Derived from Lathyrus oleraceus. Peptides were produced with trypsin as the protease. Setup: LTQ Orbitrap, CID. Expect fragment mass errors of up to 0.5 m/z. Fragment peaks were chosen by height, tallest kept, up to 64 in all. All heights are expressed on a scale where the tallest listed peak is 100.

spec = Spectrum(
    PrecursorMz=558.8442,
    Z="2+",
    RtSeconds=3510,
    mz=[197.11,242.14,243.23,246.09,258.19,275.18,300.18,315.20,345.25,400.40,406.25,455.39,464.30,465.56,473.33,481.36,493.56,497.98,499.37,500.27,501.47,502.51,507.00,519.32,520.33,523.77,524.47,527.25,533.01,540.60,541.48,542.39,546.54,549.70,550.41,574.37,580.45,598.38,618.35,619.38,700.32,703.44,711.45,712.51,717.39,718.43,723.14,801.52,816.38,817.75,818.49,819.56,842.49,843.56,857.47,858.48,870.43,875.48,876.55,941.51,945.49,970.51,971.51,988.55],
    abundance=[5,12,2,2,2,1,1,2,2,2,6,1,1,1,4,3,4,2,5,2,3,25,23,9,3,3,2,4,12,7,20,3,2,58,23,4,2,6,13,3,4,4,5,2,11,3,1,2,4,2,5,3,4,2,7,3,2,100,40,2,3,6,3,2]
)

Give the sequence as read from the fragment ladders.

Since the precursor at m/z 558.8442 has charge 2+, its neutral mass is 1115.674 Da.

y series, read from the C-terminus, beginning at water plus a proton (19.018):
y2 275.18: +256.16 = possibly K/Q + K/Q
y3 406.25: +131.07 = M
y4 519.32: +113.07 = L/I
y5 618.35: +99.03 = V
y6 717.39: +99.04 = V
y7 818.49: +101.10 = T
y8 875.48: +56.99 = G
Subtracting the last y ion from MH+: 241.20 = possibly K/Q + L/I

b-ion ladder, read starting at the N-terminus, from a single proton (1.007):
b2 242.14: +241.13 = possibly K/Q + L/I
b? 499.37: +257.23 = possibly A + W, or E + K/Q, or R + T
b? 598.38: +99.01 = V
b? 711.45: +113.07 = L/I
b? 842.49: +131.04 = M
b? 970.51: +128.02 = K/Q
Subtract the last b ion from the whole peptide (MH+, less water): 128.16 = K/Q

What the steps support is {241.13}GTVVLM(K/Q)(K/Q); they leave the rest open. Leu and Ile weigh the same, so both are written L.

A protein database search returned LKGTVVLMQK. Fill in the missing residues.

- LK: calculated 241.179, observed 241.13
Peptide mass: 1115.674 Da (calculated).

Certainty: 0.99
What each peak is: b2 242.14, y2-NH3 258.19, y2 275.18, y3 406.25, b5-H2O 481.36, b5 499.37, b5 iso1 500.27, y9++ 502.51, y4 519.32, y4 iso1 520.33, prec-H2O++ 549.70, b6 598.38, y5 618.35, y5 iso1 619.38, y6-NH3 700.32, b7 711.45, b7 iso1 712.51, y6 717.39, y6 iso1 718.43, y7-NH3 801.52, y7 818.49, y7 iso1 819.56, b8 842.49, b8 iso1 843.56, y8-H2O 857.47, y8 875.48, y8 iso1 876.55, b9 970.51, b9 iso1 971.51